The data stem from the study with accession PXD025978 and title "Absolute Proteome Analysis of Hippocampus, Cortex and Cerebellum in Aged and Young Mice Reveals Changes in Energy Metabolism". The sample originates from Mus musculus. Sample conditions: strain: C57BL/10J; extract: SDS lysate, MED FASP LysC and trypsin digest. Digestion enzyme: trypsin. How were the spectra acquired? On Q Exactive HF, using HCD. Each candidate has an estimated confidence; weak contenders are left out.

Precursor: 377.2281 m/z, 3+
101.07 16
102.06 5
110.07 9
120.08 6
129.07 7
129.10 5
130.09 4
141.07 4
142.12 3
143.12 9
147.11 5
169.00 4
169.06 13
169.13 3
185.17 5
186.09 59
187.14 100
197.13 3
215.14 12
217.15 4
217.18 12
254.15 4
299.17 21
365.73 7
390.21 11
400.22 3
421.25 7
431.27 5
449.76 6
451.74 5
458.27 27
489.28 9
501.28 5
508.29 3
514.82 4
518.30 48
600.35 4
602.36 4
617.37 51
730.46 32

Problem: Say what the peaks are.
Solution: 187.14 -> a2+ | 186.09 -> int GQ | 617.37 -> y5+ | 518.30 -> y4+ | 730.46 -> y6+ | 458.27 -> y8++ | 299.17 -> int LGQ | 101.07 -> imm. Q | 215.14 -> b2+ | 365.73 -> y6++ | 421.25 -> y7-NH3++ | 449.76 -> y8-NH3++ | 431.27 -> y3+ | 129.10 -> y1-H2O+ | 147.11 -> y1+ | 501.28 -> y4-NH3+ | 130.09 -> y1-NH3+ | 514.82 -> y9++ | 254.15 -> b3-H2O+ | 600.35 -> y5-NH3+ | 400.22 -> b4+ | 197.13 -> b2-H2O+

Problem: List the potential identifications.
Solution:
  TLGQIVSQRK 99%

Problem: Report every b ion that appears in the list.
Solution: b2 and b4.

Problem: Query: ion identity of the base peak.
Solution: The signal at m/z 187.14 is annotated a2+: the first 2 residues (TL), charge 1+, minus CO.

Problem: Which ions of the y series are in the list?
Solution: y1, y3, y4, y5, y6, y8 and y9.

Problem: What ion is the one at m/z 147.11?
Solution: Ion: y1+. m/z: 147.11. Corresponds to the last residue (K), charge 1+.